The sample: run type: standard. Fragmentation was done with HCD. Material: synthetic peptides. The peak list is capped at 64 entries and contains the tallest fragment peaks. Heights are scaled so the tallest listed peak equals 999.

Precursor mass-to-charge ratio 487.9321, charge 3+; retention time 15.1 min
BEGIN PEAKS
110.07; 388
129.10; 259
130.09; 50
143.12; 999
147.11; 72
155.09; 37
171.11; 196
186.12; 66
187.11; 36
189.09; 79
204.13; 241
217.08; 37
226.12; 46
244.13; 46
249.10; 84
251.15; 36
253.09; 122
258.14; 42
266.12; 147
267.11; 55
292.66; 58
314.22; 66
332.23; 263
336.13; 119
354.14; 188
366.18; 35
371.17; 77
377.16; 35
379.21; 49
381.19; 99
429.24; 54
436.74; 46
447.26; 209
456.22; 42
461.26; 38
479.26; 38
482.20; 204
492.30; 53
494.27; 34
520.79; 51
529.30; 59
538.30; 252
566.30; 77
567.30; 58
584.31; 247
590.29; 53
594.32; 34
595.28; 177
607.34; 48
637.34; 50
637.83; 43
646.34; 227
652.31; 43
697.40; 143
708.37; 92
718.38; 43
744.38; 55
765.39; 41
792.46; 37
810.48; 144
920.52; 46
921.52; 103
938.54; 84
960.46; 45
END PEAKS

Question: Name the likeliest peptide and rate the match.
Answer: AVSEHQLLHDKGK
Certainty: 99%

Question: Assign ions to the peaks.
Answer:
imm. H	110.07
y1-H2O	129.10
y1-NH3	130.09
a2	143.12
y1	147.11
b2	171.11
y2-H2O	186.12
y2-NH3	187.11
int(SE-CO)	189.09
y2	204.13
int(SE)	217.08
int(DK)	244.13
int(EH-H2O)	249.10
int(LH)	251.15
int(HD)	253.09
b3	258.14
int(HQ)	266.12
int(EH)	267.11
y5++	292.66
y3-H2O	314.22
y3	332.23
int(SEH-H2O)	336.13
int(SEH)	354.14
int(LHD)	366.18
int(HQL)	379.21
int(HDK)	381.19
y4-H2O	429.24
y4	447.26
y8-NH3++	461.26
int(LLHD)	479.26
int(SEHQ)	482.20
int(HQLL)	492.30
int(LHDK)	494.27
y9-H2O++	529.30
y9++	538.30
y5-H2O	566.30
y5	584.31
y11-H2O++	637.34
y11-NH3++	637.83
y11++	646.34
b6	652.31
y6	697.40
b7	765.39
y7	810.48
y8-H2O	920.52
y8-NH3	921.52
y8	938.54

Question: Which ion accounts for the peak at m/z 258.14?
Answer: At m/z 258.14 the ion is b3, which denotes the first 3 residues (AVS), charge 1+.

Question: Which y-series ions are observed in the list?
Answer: y1, y2, y3, y4, y5, y6, y7, y8, y9 and y11.

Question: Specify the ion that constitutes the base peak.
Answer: The m/z 143.12 peak is a2, meaning the first 2 residues (AV), charge 1+, minus CO.

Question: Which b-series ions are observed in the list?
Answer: b2, b3, b6 and b7.